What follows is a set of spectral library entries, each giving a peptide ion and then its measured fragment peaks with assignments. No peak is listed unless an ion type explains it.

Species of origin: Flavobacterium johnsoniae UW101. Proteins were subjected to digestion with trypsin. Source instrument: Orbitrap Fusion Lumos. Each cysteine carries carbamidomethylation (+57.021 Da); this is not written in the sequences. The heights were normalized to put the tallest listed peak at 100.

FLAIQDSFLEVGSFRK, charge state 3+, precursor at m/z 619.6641
157.132 39 internal-LA-CO
185.128 21 internal-LA
217.133 16 y3-NH3^2
233.164 100 a2
244.091 18 internal-QD
261.158 70 b2
269.159 48 y4^2
332.196 19 b3
537.311 48 y4
594.331 57 y5
693.398 37 y6
822.445 56 y7
935.524 48 y8
1082.594 30 y9
1169.621 30 y10
1284.648 45 y11
Confidence in the match: 0.99